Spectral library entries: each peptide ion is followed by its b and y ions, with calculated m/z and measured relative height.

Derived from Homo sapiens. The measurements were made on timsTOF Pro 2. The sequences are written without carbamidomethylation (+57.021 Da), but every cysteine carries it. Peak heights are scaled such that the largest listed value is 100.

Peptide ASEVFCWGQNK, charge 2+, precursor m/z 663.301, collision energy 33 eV
1254.5571:22 [y10] 1167.5251:9 [y9] 1038.4825:17 [y8]
939.4141:37 [y7] 792.3458:100 [y6] 694.2865:9 [b6]
632.3151:43 [y5] 534.2559:6 [b5] 446.2358:72 [y4]
387.1874:23 [b4]

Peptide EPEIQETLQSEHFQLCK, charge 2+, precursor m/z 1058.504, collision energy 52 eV
1647.7795:23 [y13] 1519.7209:34 [y12] 1421.6543:27 [b12]
1390.6783:60 [y11] 1289.6307:10 [y10] 1176.5466:27 [y9]
961.4560:36 [y7] 832.4134:39 [y6] 597.2878:75 [b5]
307.1435:100 [y2]

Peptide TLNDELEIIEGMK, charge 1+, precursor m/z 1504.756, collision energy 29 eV
1170.5889:38 [b10] 1061.5547:38 [y9] 932.5121:60 [y8]
815.3781:70 [b7] 690.3855:45 [y6] 464.2173:88 [y4]
444.2089:100 [b4]

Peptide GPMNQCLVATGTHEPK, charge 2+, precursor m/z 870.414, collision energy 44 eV
1585.7461:44 [y14] 1496.6621:57 [b14] 1454.7057:5 [y13]
1212.6041:34 [y11] 1052.5735:46 [y10] 971.4437:31 [b9]
939.4894:43 [y9] 900.4066:51 [b8] 840.4210:47 [y8]
801.3382:100 [b7] 769.3839:47 [y7] 668.3362:65 [y6]
611.3148:31 [y5] 528.2235:61 [b5] 510.2671:54 [y4]
400.1649:80 [b4] 373.2082:50 [y3]

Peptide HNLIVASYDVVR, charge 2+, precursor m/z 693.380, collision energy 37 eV
1248.6947:30 [y11] 1134.6517:60 [y10] 1021.5677:93 [y9]
908.4836:61 [y8] 809.4152:29 [y7] 738.3781:46 [y6]
651.3461:25 [y5] 648.3828:42 [b6] 577.3456:38 [b5]
488.2827:35 [y4] 478.2773:93 [b4] 373.2558:87 [y3]
365.1932:100 [b3] 252.1091:81 [b2]

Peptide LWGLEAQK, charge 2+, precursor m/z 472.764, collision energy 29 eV
831.4359:36 [y7] 798.4145:12 [b7] 645.3566:100 [y6]
588.3351:13 [y5] 475.2511:24 [y4] 357.1921:17 [b3]
346.2085:7 [y3] 300.1707:16 [b2] 275.1714:32 [y2]

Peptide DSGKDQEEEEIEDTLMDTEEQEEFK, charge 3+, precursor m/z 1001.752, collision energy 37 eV
1398.6094:24 [y11] 1285.5253:49 [y10] 1260.5226:23 [b11]
1154.4847:58 [y9] 1039.4579:39 [y8] 982.8993:50 [b17^2]
938.4102:34 [y7] 925.3859:81 [b16^2] 872.3669:45 [y14^2]
859.8656:97 [b15^2] 809.3676:58 [y6] 803.3235:41 [b14^2]
752.7997:33 [b13^2] 750.3322:100 [y12^2] 695.2863:72 [b12^2]
680.3250:37 [y5] 643.2663:37 [y10^2] 631.2682:85 [b6]
552.2664:57 [y4] 423.2238:75 [y3] 388.1827:85 [b4]

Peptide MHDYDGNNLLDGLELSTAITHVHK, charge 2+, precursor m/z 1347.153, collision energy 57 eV
1405.7798:41 [y13] 1288.5262:86 [b11] 1235.6743:25 [y11]
1173.4994:28 [b10] 1106.6317:62 [y10] 1060.4153:37 [b9]
993.5476:29 [y9] 947.3312:53 [b8] 906.5156:71 [y8]
833.2883:85 [b7] 734.4308:39 [y6] 662.2239:30 [b5]
621.3467:56 [y5] 547.1970:100 [b4] 384.1336:23 [b3]
269.1067:84 [b2]

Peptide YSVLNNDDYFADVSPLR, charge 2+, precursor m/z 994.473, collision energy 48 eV
1638.7759:28 [y14] 1525.6918:20 [y13] 1411.6488:12 [y12]
1297.6060:28 [y11] 1182.5790:21 [y10] 1084.4581:35 [b9]
1067.5520:25 [y9] 921.3948:7 [b8] 904.4887:100 [y8]
806.3679:26 [b7] 757.4203:38 [y7] 691.3409:23 [b6]
686.3832:50 [y6] 577.2980:20 [b5] 571.3562:42 [y5]
472.2878:32 [y4] 463.2551:34 [b4] 385.2558:31 [y3]
350.1711:38 [b3] 251.1026:24 [b2]

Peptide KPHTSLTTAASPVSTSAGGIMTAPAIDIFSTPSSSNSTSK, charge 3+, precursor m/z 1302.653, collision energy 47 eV
1685.8453:59 [b35^2] 1412.7311:49 [b29^2] 1378.7325:33 [b14]
1291.7004:30 [b13] 1106.5437:65 [y22^2] 1084.5544:44 [b23^2]
1082.4960:47 [y11] 1049.0359:56 [b22^2] 1021.4910:6 [y20^2]
998.5120:20 [b21^2] 995.4640:20 [y10] 955.9707:31 [y19^2]
932.9918:50 [b20^2] 894.4163:71 [y9] 876.4498:64 [b19^2]
869.9283:59 [y17^2] 847.9390:86 [b18^2] 797.3635:55 [y8]
765.4254:55 [b7] 710.3315:37 [y7] 536.2675:100 [y5]
422.2245:41 [y4]

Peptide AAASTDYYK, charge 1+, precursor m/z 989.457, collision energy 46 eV
847.3832:44 [y7] 843.3519:45 [b8] 776.3461:79 [y6]
689.3141:67 [y5] 680.2886:31 [b7] 588.2664:45 [y4]
473.2395:100 [y3]

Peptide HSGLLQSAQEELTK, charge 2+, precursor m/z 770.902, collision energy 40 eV
1403.7377:16 [y13] 1394.6910:29 [b13] 1316.7056:21 [y12]
1293.6433:21 [b12] 1259.6842:11 [y11] 1180.5593:20 [b11]
1146.6001:45 [y10] 1051.5167:32 [b10] 1033.5160:58 [y9]
922.4741:29 [b9] 905.4575:36 [y8] 818.4254:20 [y7]
794.4155:19 [b8] 747.3883:77 [y6] 723.3784:46 [b7]
636.3464:59 [b6] 619.3297:33 [y5] 508.2878:50 [b5]
490.2871:46 [y4] 395.2037:81 [b4] 361.2445:45 [y3]
282.1197:100 [b3] 225.0982:79 [b2]

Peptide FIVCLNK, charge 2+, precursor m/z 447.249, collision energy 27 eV
746.4229:33 [y6] 633.3429:36 [b5] 633.3389:100 [y5]
534.2704:60 [y4] 374.2398:18 [y3] 261.1598:13 [b2]
261.1557:27 [y2]